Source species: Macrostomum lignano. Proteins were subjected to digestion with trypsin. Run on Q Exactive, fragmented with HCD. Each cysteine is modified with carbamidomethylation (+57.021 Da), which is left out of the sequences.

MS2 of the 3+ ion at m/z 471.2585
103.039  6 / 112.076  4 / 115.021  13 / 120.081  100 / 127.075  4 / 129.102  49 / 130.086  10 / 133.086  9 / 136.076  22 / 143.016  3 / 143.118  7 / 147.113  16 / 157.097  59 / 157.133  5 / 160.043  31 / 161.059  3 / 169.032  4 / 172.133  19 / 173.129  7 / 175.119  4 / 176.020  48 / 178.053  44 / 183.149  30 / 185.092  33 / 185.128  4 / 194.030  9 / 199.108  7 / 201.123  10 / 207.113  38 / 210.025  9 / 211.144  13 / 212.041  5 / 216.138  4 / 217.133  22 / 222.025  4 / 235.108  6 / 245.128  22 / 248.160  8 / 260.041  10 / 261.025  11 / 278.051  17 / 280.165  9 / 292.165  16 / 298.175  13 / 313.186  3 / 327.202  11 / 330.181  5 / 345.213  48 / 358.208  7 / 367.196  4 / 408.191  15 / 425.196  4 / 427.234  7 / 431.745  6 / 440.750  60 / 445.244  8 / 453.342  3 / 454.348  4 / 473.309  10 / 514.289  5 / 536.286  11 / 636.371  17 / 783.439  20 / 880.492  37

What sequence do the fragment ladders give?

For precursor m/z 471.2585 and charge 3+: neutral mass 1410.754 Da.

We read the y series from the C-terminus, starting from water plus a proton (19.018):
y1 147.113: +128.095 = K
y2 248.160: +101.047 = T
y3 345.213: +97.053 = P
y4 473.309: +128.096 = K
y5 636.371: +163.062 = Y
y6 783.439: +147.068 = F
y7 880.492: +97.053 = P
Remaining mass between the last y ion and MH+: 531.27 = unidentified residues

b ladder, starting at 1.007 for a proton, read from the N-terminus:
b2 185.092: +184.085 = perhaps P + S (order unknown)
b3 298.175: +113.083 = L/I

The complement of y 880.492 lies 234.10 from b 298.175: perhaps A + Y, or F + S, or H + P (order unknown)

Together the steps give <gap 184.085>L<gap 234.10>PFYKPTK, with each open stretch written as its mass. Each L may be isoleucine.

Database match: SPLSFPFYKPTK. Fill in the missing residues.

The gap of 184.085 is SP, calculated 184.085.
The gap of 234.10 is SF, calculated 234.100.
Whole peptide: calculated 1410.755 Da, measured 1410.754.

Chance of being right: 99%
What each peak is: 120.081 [immonium F], 129.102 [y1-18], 130.086 [y1-17], 136.076 [immonium Y], 147.113 [y1], 157.097 [a2], 173.129 [int(LS-28)], 183.149 [int(PL-28)], 185.092 [b2], 199.108 [int(PT)], 201.123 [int(LS)], 207.113 [int(SF-28)], 211.144 [int(PL)], 217.133 [int(FP-28)], 235.108 [int(SF)], 245.128 [int(FP)], 248.160 [y2], 280.165 [b3-18], 292.165 [int(YK)], 298.175 [b3], 327.202 [y3-18], 345.213 [y3], 367.196 [b4-18], 408.191 [int(PFY)], 431.745 [y7-18^2], 440.750 [y7^2], 445.244 [int(PLSF)], 473.309 [y4], 514.289 [y8^2], 536.286 [int(PFYK)], 636.371 [y5], 783.439 [y6], 880.492 [y7]